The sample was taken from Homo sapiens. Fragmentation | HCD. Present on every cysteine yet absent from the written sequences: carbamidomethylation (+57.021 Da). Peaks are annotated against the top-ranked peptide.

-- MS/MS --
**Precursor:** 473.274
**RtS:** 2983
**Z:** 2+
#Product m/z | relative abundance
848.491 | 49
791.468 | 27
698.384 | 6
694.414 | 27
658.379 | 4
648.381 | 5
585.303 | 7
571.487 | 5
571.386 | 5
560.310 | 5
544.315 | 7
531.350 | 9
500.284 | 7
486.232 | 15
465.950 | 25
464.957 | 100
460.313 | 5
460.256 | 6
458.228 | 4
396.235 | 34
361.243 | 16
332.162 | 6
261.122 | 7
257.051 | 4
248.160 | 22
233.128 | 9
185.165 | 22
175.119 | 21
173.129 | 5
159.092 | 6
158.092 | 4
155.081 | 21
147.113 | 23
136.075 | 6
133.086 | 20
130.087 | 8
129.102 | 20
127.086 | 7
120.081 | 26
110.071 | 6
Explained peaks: {"147.113": "y1", "248.160": "y2", "361.243": "y3", "460.313": "y4", "531.350": "y5", "694.414": "y6", "791.468": "y7", "396.235": "y7^2+", "848.491": "y8", "155.081": "b2", "486.232": "b5", "585.303": "b6", "698.384": "b7", "129.102": "y1-H2O", "130.087": "y1-NH3", "127.086": "a2", "233.128": "int. PY-CO", "261.122": "int. PY", "332.162": "int. PYA", "544.315": "int. PYAVL", "136.075": "imm(Y)"}
Interpretation: PGPYAVLTK
P(correct): 99%
Modified residues: none
Formula: C45H72N10O12
From protein: H2.0-like homeobox protein (HLX, Q14774)
Taxon: Homo sapiens
Neutral mass: 944.533 Da